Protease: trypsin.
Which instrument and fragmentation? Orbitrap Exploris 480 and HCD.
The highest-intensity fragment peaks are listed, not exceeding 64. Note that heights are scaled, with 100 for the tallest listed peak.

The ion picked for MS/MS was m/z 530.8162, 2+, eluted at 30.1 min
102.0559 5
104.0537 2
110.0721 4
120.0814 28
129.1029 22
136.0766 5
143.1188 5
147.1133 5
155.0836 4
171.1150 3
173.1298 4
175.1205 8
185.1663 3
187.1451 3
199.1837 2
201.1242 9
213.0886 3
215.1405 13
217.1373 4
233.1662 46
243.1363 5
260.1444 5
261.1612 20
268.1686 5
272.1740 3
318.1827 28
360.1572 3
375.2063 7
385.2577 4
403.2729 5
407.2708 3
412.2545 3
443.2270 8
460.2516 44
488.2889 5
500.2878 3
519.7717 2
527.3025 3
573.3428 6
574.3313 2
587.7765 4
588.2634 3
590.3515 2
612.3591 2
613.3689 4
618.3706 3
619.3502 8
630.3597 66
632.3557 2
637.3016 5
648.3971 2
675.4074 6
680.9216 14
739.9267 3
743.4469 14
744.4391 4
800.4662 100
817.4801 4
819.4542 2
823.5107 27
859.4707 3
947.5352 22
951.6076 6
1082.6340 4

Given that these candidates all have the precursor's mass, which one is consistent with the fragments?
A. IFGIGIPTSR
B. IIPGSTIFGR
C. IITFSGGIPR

Selected: A, IFGIGIPTSR. Ion matches (b and y): 10 for A, 2 for B and 5 for C.

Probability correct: 0.99
Assignments: 120.0814: Imm-F; 143.1188: int. GI-CO; 171.1150: int. GI; 175.1205: y1; 233.1662: a2; 261.1612: b2; 268.1686: int. GIP; 318.1827: b3; 375.2063: int. FGIG; 443.2270: y4-NH3; 460.2516: y4; 488.2889: b5; 573.3428: y5; 630.3597: y6; 743.4469: y7; 800.4662: y8; 947.5352: y9